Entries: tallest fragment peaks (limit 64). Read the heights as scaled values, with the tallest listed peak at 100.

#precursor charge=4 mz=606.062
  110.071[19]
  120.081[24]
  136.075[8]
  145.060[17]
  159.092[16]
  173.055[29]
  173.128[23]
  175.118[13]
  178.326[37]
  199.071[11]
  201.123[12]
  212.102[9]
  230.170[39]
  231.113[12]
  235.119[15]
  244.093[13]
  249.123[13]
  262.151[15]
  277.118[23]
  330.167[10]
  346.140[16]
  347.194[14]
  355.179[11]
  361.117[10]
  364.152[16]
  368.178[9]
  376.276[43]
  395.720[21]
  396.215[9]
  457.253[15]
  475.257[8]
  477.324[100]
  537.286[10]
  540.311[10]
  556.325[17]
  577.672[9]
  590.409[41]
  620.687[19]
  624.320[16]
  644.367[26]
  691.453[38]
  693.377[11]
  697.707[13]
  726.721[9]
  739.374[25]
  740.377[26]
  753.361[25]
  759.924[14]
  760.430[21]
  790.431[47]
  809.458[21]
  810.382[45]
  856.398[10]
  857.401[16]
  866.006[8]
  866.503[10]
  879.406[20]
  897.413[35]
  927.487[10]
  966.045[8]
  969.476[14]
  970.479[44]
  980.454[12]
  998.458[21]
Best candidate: DGASC[+57.0215]AELVSFK[+229.1629]HPHVANPR (very strong)
Elemental formula: C102[13C]4H166N31[15N]O31S
Monoisotopic mass: 2420.2222 Da
From protein: PCI domain-containing protein 2 (PCID2, Q5JVF3)
Protein's organism: Homo sapiens
Observed mass: 2420.219 Da
Peak annotations: 110.07: imm H | 120.08: imm F | 145.06: a2 | 173.06: b2 | 175.12: y1 | 230.17: tag ion | 244.09: b3 | 347.19: y6 2+ | 361.12: int(C[+57.0215]AE) | 395.72: y7 2+ | 457.25: y4 | 556.33: y5 | 577.67: y13 3+ | 620.69: y14 3+ | 644.37: y15 3+ | 693.38: y6 | 697.71: y16 3+ | 726.72: y17 3+ | 739.37: b12-NH3 2+ | 759.92: y11 2+ | 760.43: y11 2+ isotope | 790.43: y7 | 809.46: y12 2+ | 866.01: y13 2+ | 866.50: y13 2+ isotope | 927.49: y8 | 966.05: y15 2+

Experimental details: The sample material stems from Homo sapiens. Sample details: material: cultured cells. Proteolytic enzyme: trypsin. Mass spectrometer: Orbitrap Fusion Lumos. Fragmentation method: HCD.